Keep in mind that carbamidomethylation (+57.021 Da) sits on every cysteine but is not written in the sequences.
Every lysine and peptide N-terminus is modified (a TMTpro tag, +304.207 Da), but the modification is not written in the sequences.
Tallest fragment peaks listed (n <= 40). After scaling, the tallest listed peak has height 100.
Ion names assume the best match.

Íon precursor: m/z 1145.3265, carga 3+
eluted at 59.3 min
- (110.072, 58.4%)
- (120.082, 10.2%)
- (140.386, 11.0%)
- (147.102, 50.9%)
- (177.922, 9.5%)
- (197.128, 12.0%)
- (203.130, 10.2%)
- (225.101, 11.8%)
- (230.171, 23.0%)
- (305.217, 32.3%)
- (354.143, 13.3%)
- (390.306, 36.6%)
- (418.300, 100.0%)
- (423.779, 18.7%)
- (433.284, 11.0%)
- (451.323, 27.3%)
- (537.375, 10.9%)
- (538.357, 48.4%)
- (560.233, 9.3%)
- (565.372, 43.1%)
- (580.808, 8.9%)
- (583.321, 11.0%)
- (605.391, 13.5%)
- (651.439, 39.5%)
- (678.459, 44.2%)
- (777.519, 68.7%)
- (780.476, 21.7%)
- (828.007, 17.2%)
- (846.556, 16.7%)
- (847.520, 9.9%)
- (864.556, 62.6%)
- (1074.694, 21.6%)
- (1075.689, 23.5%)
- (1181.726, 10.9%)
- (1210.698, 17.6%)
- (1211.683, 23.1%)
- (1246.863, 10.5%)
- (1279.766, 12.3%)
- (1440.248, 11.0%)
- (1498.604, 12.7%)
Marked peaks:
- 451.32: y1 +K
- 538.36: y2 +S
- 651.44: y3 +I
- 780.48: y4 +E
- 1210.70: y7 +PFW
- 418.30: b1 +L
- 565.37: b2 +F
- 678.46: b3 +L
- 777.52: b4 +V
- 864.56: b5 +S
- 1074.69: b7 +PL
- 846.56: b5-H2O
- 390.31: a1
- 537.38: a2
- 225.10: internal-SH
- 354.14: internal-SHE
- 110.07: H immonium
- 120.08: F immonium
- 305.22: whole tag
- 1075.69: b7 M+1
Candidate: LFLVSPLIISHEINQQSPFWEISK (confidence 90%)
Theoretical neutral mass: 3432.9306 Da
Error: +7.9 ppm
Explained intensity: 70%
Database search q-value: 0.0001

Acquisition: The sample was obtained from Mus musculus. Conditions of this sample: material: medial prefrontal cortex. The enzyme used for digestion was trypsin. Instrument used: Orbitrap Fusion Lumos.